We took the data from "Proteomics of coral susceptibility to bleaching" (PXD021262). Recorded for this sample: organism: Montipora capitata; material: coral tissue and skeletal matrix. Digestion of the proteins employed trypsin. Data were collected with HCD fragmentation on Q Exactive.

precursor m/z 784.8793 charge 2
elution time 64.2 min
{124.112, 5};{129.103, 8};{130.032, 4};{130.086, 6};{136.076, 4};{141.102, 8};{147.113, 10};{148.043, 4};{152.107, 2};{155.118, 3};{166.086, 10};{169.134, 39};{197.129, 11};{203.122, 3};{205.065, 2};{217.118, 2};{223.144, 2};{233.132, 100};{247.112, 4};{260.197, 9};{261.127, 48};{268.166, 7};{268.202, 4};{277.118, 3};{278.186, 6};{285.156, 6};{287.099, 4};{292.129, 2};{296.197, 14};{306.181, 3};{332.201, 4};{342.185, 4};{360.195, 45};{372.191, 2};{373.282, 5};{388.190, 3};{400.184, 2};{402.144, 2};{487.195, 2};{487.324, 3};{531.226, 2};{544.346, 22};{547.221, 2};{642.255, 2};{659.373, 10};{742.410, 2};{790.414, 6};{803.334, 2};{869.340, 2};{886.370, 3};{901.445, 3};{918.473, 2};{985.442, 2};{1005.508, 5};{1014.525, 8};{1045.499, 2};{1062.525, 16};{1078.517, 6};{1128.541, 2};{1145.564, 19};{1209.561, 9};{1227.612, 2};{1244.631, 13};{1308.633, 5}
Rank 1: M(+15.99)IVM(+15.99)GSQMDGNLLK
Reliability: 99%
Lower-ranked matches: none
Elemental formula: C64H113N17O22S3
Calculated monoisotopic mass: 1567.7408 Da
Error: +2.1 ppm
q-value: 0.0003
Measured neutral mass: 1567.744 Da
Residues whose order the peaks leave open: M1-I2
Fragment matches:
- 233.132: a(2)
- 261.127: b(2)
- 360.195: b(3)
- 544.346: y(5)
- 1145.564: y(11)-CH4SO
- 1062.525: y(10)
- 296.197: b(3)-CH4SO
- 1244.631: y(12)-CH4SO
- 197.129: b(2)-CH4SO
- 659.373: y(6)
- 147.113: y(1)
- 260.197: y(2)
- 1209.561: y(11)
- 129.103: y(1)-H2O
- 130.086: y(1)-NH3
- 790.414: y(7)
- 285.156: GNL internal
- 373.282: y(3)
- 1308.633: y(12)
- 1005.508: y(9)
- 342.185: b(3)-H2O
- 332.201: a(3)
- 247.112: VM(+15.99) internal
- 287.099: DGN internal
- 901.445: y(8)-NH3
- 487.324: y(4)
- 205.065: M(+15.99)G internal
- 400.184: DGNL internal
- 1045.499: y(10)-NH3
- 918.473: y(8)